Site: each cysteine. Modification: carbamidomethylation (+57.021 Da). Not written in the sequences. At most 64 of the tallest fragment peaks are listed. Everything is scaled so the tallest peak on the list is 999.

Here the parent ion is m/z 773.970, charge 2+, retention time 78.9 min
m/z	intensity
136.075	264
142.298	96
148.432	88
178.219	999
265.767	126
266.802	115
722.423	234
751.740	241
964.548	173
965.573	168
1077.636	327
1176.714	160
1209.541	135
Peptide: VSIAVIK(+114.04)GLTYLR
P(correct): 90%
Lower-ranked matches: none found
Mods: a diglycine remnant of ubiquitin on K7; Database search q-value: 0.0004
Ions assigned: Imm-Y at 136.075, y6 at 722.423, y7 at 964.548, y8 at 1077.636, y9 at 1176.714

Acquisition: Sample from Homo sapiens. Recorded for this sample: strain: HEK293T; material: cells; genotype: mysterin RING finger mutant (H4014N) overexpression; extract: K-ε-GG ubiquitin remnant peptide enrichment. Digestion of the proteins employed trypsin. Spectra were acquired by HCD fragmentation; the instrument was Orbitrap Fusion Lumos.